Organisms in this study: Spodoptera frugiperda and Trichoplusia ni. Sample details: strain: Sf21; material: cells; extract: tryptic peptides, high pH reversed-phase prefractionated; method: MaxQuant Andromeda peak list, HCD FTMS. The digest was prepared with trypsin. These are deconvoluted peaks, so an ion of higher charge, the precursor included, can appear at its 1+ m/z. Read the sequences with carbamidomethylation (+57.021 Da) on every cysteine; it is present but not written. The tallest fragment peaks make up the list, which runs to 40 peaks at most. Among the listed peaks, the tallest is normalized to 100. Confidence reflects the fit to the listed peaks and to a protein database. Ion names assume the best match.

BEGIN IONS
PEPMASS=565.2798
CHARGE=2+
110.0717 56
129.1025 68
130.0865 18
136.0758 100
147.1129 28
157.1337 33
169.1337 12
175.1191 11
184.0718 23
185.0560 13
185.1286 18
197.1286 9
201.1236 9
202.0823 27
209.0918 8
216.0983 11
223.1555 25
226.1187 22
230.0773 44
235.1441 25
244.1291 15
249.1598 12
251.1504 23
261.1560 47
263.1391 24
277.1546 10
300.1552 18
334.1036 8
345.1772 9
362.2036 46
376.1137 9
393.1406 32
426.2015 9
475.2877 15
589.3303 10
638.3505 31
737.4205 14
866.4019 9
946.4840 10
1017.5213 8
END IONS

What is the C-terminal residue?
Lysine, symbol K.

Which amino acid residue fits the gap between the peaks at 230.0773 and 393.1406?
The gap equals 163.0633 and corresponds to tyrosine (Y), which has a residue mass of 163.0633.

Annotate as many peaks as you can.
147.1129 y1, 261.1560 y2, 362.2036 y3, 475.2877 y4, 638.3505 y5, 737.4205 y6, 230.0773 b2, 393.1406 b3, 129.1025 y1-H2O, 130.0865 y1-NH3, 244.1291 y2-NH3, 345.1772 y3-NH3, 376.1137 b3-NH3, 202.0823 a2, 216.0983 TN internal, 235.1441 YV-CO internal, 249.1598 YI-CO internal, 263.1391 YV internal, 277.1546 YI internal, 426.2015 YVY internal, 136.0758 Y immonium

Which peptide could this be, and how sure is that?
NDYVYITNK
Assignment confidence: 0.99